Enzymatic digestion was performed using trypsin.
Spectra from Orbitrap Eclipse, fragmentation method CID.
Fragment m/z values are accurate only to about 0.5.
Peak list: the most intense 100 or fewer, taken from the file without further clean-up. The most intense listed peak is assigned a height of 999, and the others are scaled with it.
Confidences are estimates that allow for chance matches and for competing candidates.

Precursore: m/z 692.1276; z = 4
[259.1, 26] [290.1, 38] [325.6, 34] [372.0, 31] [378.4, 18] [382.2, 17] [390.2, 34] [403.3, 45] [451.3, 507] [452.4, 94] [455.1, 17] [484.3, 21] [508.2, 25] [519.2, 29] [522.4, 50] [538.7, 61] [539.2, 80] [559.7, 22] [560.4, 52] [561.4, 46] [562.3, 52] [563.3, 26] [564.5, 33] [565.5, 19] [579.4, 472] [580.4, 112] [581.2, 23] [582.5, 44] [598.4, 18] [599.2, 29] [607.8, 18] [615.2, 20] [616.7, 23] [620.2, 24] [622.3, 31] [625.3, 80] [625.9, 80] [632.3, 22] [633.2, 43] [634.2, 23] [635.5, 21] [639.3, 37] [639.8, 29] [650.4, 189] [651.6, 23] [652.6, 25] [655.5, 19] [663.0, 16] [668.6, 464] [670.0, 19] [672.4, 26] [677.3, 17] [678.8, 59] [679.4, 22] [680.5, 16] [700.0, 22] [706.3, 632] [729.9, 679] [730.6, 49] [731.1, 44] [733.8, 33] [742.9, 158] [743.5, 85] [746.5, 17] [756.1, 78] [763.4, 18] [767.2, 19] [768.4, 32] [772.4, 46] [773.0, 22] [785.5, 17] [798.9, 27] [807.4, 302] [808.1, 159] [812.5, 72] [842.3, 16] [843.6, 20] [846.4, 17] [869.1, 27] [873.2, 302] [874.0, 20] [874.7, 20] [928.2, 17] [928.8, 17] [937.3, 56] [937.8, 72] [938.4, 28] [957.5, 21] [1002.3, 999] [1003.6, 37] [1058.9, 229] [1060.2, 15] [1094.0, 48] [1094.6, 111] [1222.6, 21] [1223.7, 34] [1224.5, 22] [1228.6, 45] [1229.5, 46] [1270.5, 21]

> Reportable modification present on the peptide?
Yes. Modification list: a TMTpro tag on the N-terminus, a TMTpro tag on K2 and a TMTpro tag on K15.

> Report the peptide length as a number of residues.
15 residues in total.

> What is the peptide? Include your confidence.
[TMTpro]-FK[TMTpro]DEDLQEMEELAQK[TMTpro] - 99%

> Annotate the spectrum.
  451.3 y1
  579.4 y2
  650.4 y3
  742.9 b7++
  807.4 b8++
  873.2 b9++
  1002.3 b11++
  1058.9 b12++
  580.4 y2 isotope

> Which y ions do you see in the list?
y1, y2 and y3.